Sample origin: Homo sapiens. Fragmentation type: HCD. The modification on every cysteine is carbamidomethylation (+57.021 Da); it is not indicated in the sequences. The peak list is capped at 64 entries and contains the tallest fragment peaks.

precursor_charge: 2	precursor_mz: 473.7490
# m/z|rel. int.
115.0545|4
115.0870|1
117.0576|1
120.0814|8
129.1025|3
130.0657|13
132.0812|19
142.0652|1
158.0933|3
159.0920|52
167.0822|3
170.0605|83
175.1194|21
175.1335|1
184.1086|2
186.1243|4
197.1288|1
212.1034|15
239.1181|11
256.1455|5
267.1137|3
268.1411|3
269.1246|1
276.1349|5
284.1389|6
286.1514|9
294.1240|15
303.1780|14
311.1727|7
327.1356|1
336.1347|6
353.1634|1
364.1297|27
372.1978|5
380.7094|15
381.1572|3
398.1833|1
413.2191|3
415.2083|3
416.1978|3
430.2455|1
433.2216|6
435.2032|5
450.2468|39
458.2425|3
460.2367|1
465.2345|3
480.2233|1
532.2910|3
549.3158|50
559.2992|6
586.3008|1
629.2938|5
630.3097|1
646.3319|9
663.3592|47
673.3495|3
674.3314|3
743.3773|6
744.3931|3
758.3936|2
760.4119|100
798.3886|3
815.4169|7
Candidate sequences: {"WPNVFQR": 0.99}
Calculated monoisotopic mass: 945.4821 Da
Explained intensity: 63%
Bonds covered: 6 of 6
Protein match: Sugar phosphate exchanger 3 (SLC37A3, Q8NCC5)
Peak labels: y1 175.1194 | y2 303.1780 | y3 450.2468 | y4 549.3158 | y5 663.3592 | y6 760.4119 | y6(2+) 380.7094 | b2 284.1389 | b3 398.1833 | y1-17 158.0933 | y2-17 286.1514 | y3-17 433.2216 | y4-17 532.2910 | y5-17 646.3319 | y6-17(2+) 372.1978 | b3-17 381.1572 | b4-17 480.2233 | a2 256.1455 | precursor-17(2+) 465.2345 | int. PN-28 184.1086 | int. PN 212.1034 | int. FQ 276.1349 | int. PNV 311.1727 | int. PNVF 458.2425 | int. PNVFQ 586.3008 | imm F 120.0814 | imm W 159.0920